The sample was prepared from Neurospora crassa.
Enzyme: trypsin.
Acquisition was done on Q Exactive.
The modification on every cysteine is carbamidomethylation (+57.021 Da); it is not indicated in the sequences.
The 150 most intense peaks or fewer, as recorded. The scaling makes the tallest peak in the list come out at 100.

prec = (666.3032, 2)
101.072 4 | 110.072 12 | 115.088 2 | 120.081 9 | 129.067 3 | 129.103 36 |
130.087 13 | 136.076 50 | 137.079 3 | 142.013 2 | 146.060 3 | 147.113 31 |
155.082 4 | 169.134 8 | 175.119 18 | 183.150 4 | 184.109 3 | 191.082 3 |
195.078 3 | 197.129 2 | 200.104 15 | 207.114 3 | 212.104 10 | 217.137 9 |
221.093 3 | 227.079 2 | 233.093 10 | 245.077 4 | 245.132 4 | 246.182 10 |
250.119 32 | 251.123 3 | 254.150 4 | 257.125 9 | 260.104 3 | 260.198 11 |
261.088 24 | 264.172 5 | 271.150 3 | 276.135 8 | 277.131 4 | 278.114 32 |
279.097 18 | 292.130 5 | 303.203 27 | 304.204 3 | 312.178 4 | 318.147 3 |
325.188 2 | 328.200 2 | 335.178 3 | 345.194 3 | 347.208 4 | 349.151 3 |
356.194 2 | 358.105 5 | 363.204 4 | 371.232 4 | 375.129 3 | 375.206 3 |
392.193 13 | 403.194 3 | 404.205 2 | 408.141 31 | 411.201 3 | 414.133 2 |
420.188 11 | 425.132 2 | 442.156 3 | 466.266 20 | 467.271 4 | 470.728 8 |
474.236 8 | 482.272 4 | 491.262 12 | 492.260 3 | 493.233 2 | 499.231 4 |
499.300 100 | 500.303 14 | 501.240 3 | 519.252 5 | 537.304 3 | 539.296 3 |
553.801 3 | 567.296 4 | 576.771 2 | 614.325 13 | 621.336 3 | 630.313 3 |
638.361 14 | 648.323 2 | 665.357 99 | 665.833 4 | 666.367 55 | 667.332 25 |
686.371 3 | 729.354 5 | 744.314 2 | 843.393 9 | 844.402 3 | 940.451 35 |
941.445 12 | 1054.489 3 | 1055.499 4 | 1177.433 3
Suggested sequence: NYNPNDDPNIR (confidence 0.99)
Modifications: none | Calculated mass: 1330.5902 Da | Cleavages seen: 7 of 10 | Protein: RRM domain-containing protein (NCU07548, Q7S301) | Position in protein: 87-97 | Species: Neurospora crassa | Order taken from the database: N1-Y2, P8-I10
Assigned peaks: imm(Y) (136.076), imm(Y) M+1 (137.079), y1 (175.119), a2 (250.119), a2 M+1 (251.123), b2-H2O (260.104), b2-NH3 (261.088), b2 (278.114), PNI internal (325.188), b3-NH3 (375.129), PNDD internal (442.156), y8++ (470.728), y4-NH3 (482.272), y4 (499.300), y4 M+1 (500.303), y5 (614.325), y6 (729.354), y7 (843.393), y7 M+1 (844.402), y8 (940.451), y9 (1054.489), y9 M+1 (1055.499)